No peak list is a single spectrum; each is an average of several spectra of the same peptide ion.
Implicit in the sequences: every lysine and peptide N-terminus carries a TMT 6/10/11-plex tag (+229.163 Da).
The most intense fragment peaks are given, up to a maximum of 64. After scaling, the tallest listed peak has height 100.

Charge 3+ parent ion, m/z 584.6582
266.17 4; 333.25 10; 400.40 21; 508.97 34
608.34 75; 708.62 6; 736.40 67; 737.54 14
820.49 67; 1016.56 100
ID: AVAHQPVSASIEASR
Posterior probability: 90%
PTMs: only the fixed ones
Theoretical neutral mass: 1750.9529 Da
Share of listed intensity explained: 99%
Cleavages seen: 5 of 14
What each peak is:
333.25 → y3
400.40 → b2
508.97 → y10(2+)
608.34 → b4
708.62 → a5
736.40 → b5
737.54 → b5 isotope
820.49 → y8
1016.56 → y10

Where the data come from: Organism(s): Zea mays. MS/MS fragmentation: CID. Fragment m/z values are accurate only to about 0.5.